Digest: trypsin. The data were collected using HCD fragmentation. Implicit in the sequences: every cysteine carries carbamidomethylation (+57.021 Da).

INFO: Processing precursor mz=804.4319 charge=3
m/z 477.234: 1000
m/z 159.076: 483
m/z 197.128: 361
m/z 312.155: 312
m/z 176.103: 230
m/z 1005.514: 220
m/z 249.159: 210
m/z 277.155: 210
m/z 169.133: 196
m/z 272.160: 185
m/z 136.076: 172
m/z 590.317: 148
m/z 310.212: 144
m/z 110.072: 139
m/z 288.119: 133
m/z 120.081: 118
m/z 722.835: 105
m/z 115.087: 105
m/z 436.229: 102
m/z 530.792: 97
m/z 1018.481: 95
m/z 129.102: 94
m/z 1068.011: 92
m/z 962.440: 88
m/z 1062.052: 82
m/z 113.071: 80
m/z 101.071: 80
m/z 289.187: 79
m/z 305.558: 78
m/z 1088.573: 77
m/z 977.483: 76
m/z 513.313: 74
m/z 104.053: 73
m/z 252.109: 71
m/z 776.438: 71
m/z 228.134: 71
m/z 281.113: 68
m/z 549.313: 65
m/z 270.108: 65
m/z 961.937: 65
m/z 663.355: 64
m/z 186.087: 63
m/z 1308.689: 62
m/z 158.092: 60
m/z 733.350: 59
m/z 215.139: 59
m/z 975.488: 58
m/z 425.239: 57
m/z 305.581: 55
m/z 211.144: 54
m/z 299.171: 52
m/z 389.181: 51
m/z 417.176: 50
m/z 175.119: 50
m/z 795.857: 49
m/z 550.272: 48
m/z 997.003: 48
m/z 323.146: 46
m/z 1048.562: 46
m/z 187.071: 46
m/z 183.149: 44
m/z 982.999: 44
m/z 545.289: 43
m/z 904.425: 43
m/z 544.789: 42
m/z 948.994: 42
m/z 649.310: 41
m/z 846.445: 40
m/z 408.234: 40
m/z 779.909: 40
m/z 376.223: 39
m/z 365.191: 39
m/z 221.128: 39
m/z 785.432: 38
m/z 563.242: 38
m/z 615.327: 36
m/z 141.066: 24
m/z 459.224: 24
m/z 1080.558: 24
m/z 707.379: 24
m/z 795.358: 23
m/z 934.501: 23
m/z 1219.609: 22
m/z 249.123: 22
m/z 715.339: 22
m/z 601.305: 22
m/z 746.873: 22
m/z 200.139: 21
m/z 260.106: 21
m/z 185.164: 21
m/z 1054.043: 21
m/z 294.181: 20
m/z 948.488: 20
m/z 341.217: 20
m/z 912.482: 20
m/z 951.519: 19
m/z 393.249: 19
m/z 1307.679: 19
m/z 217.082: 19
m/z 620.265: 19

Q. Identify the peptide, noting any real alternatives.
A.
  ADTFQGLKNLMQLNLAHNILR(cit), 90%

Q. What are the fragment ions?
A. 101.07 = immonium Q | 104.05 = immonium M | 110.07 = immonium H | 120.08 = immonium F | 158.09 = y1-H2O | 159.08 = a2 | 176.10 = y1 | 187.07 = b2 | 270.11 = b3-H2O | 272.16 = y2-NH3 | 288.12 = b3 | 289.19 = y2 | 299.17 = QGL internal | 323.15 = AHN internal | 341.22 = LNL internal | 365.19 = HNI internal | 417.18 = b4-H2O | 436.23 = NLAH internal | 544.79 = b10(2+) | 545.29 = b10(2+)+i | 563.24 = b5 | 601.31 = b11-H2O(2+) | 620.27 = b6 | 707.38 = y6-NH3 | 715.34 = b7-H2O | 733.35 = b7 | 934.50 = y8-NH3 | 948.49 = b17(2+) | 948.99 = b17(2+)+i | 975.49 = b9 | 997.00 = b18-NH3(2+) | 1005.51 = b18(2+) | 1062.05 = b19(2+) | 1088.57 = b10 | 1219.61 = b11

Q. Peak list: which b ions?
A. b2, b3, b5, b6, b7, b9, b10, b11, b17, b18 and b19.

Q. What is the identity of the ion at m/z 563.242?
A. The peak at m/z 563.242 is the ion b5, which here means the first 5 residues (ADTFQ), charge 1+.

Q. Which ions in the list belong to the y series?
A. y1 and y2.

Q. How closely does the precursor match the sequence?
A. The calculated m/z comes out at 804.4336, for an error of -2.2 ppm.